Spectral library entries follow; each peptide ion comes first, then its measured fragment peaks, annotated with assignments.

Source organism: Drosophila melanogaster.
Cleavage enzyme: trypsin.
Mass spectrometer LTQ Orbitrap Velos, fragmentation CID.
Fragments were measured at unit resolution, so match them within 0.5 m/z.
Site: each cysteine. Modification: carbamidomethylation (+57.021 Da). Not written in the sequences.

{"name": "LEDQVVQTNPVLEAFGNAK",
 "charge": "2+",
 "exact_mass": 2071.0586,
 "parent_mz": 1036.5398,
 "peakList": [[454.31, 6], [536.34, 16, "y5"], [540.32, 7], [568.43, 8, "b5-NH3"], [585.37, 9, "b5"], [607.34, 22, "y6"], [666.46, 8, "b6-H2O"], [684.44, 17, "b6"], [696.33, 6], [736.42, 26, "y7"], [737.48, 10, "y7 isotope"], [738.48, 9], [754.57, 8], [795.50, 10, "b7-NH3"], [812.52, 9, "b7"], [849.55, 22, "y8"], [850.42, 13, "y8 isotope"], [851.81, 7], [852.55, 10], [864.58, 6], [886.83, 100], [887.56, 34], [890.58, 7], [896.56, 9, "b8-NH3"], [910.58, 8], [911.28, 7], [913.56, 9, "b8"], [914.57, 8], [943.70, 7], [952.61, 9], [991.63, 6], [992.72, 8], [1045.56, 29, "y10"], [1046.50, 21, "y10 isotope"], [1103.48, 16], [1159.57, 48, "y11"], [1160.56, 26, "y11 isotope"], [1161.65, 7], [1204.58, 15], [1205.66, 7], [1222.58, 9], [1223.66, 7, "b11"], [1260.64, 46, "y12"], [1261.64, 35, "y12 isotope"], [1262.63, 22], [1317.58, 24], [1318.64, 39, "b12-H2O"], [1319.68, 29], [1320.62, 12], [1370.94, 6], [1371.77, 16, "y13-NH3"], [1372.88, 7, "y13-NH3 isotope"], [1388.74, 35, "y13"], [1389.82, 28, "y13 isotope"], [1390.66, 10], [1430.57, 8], [1431.85, 8], [1469.85, 7, "y14-H2O"], [1470.84, 7, "y14-NH3"], [1487.90, 28, "y14"], [1488.87, 29, "y14 isotope"], [1489.76, 6], [1587.05, 7], [1587.97, 7]]}
Posterior probability: 99%